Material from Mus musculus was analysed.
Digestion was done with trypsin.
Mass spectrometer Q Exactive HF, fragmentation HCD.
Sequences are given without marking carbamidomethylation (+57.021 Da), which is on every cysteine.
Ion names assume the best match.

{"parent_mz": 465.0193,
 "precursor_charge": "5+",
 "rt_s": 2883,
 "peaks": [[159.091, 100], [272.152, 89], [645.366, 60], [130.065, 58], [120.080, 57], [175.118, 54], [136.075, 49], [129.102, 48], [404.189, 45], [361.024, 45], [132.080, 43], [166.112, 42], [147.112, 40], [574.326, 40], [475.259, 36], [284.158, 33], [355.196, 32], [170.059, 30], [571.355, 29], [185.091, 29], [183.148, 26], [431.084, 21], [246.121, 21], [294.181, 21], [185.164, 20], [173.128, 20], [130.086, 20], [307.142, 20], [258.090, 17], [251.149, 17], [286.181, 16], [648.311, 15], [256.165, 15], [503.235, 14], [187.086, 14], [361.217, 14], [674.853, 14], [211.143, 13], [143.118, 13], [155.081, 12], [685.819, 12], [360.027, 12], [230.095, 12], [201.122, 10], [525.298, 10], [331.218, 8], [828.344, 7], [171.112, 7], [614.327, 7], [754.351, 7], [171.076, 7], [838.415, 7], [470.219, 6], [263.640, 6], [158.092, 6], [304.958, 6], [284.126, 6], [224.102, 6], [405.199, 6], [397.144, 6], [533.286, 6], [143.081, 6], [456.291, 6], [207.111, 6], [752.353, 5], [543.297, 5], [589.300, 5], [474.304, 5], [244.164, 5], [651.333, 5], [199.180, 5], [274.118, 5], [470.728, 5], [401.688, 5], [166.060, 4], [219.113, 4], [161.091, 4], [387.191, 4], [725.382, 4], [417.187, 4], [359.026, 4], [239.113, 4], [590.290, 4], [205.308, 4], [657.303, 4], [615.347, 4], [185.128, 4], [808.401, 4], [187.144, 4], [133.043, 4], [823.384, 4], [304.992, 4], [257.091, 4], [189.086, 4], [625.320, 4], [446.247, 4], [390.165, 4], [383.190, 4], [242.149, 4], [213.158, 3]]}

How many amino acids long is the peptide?
Number of residues: 21.

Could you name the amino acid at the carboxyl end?
R = arginine.

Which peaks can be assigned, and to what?
175.118	y1
331.218	y2
166.112	y2^2+
446.247	y3
543.297	y4
272.152	y4^2+
401.688	y7^2+
470.219	y8^2+
657.303	y12^2+
685.819	y13^2+
754.351	y14^2+
503.235	y14^3+
274.118	b2
158.092	y1-NH3
263.640	y4-NH3^2+
648.311	y12-H2O^2+
823.384	b16-H2O^2+
246.121	a2
355.196	int(GSPL)
397.144	int(HSGD)
159.091	W immonium

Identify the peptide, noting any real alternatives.
WSWGSPLHGSSSIHSGDPDRR - 0.99

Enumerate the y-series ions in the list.
y1, y2, y3, y4, y7, y8, y12, y13 and y14.